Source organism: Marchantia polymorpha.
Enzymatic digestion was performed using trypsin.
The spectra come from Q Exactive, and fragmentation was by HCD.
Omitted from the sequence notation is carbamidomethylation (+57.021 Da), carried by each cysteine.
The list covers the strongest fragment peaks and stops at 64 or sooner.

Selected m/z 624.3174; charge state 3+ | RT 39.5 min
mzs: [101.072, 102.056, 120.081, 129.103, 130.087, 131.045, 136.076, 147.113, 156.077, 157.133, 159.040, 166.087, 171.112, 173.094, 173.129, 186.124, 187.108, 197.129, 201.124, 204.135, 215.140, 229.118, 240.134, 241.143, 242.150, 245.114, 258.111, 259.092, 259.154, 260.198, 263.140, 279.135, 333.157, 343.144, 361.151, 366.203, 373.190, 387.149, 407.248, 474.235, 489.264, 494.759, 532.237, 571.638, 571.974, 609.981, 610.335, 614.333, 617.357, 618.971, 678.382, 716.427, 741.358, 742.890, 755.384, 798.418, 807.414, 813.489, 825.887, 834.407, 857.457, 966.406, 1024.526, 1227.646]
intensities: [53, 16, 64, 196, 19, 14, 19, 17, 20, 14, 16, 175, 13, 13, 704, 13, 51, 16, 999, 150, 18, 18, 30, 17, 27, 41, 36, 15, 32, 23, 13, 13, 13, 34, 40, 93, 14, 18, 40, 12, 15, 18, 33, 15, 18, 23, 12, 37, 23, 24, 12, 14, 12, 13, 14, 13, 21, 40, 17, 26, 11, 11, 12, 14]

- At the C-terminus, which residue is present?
  Lysine, written K.

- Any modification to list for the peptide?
  Yes, the peptide is modified: carbamylation on the N-terminus.

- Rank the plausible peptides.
  (carb)-DVEEKPESTPVKVADGK, 0.85

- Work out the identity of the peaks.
  147.11 y1
204.14 y2
489.26 y5
617.36 y6
716.43 y7
813.49 y8
407.25 y8^2
1227.65 y12
614.33 y12^2
678.38 y13^2
742.89 y14^2
807.41 y15^2
571.64 y16^3
159.04 b1
258.11 b2
387.15 b3
834.41 b15^2
129.10 y1-H2O
130.09 y1-NH3
186.12 y2-H2O
187.11 y2-NH3
798.42 y15-H2O^2
825.89 b15-NH3^2
131.05 a1
102.06 imm(E)
571.97 y16^3 isotope